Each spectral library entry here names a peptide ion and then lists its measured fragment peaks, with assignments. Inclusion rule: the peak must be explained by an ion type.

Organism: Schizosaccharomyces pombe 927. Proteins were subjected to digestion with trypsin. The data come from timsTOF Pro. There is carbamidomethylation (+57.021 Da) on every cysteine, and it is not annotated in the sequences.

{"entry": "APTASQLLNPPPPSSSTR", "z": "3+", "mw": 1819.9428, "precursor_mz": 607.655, "mz": [329.183, 341.180, 357.180, 400.217, 428.217, 450.231, 485.235, 528.278, 537.263, 538.262, 556.272, 598.320, 616.306, 617.293, 634.318, 641.360, 651.352, 669.356, 713.360, 714.341, 731.368, 754.444, 764.433, 782.442, 810.403, 811.400, 828.423, 868.492, 896.484, 925.472, 1039.515], "intensity": [4, 4, 5, 4, 7, 2, 3, 5, 11, 17, 21, 14, 4, 5, 60, 13, 4, 36, 9, 13, 100, 4, 4, 20, 2, 6, 88, 3, 19, 44, 8], "ion": ["internal SQL", "b4", "y7-18^2", "a5", "b5", "y4", "internal PTASQ", "a6", "y5", "b6-18", "b6", "internal PTASQL", "y6-18", "y6-17", "y6", "a7", "b7-18", "b7", "y7-18", "y7-17", "y7", "a8", "b8-18", "b8", "y8-18", "y8-17", "y8", "a9", "b9", "y9", "y10"]}
ID confidence: high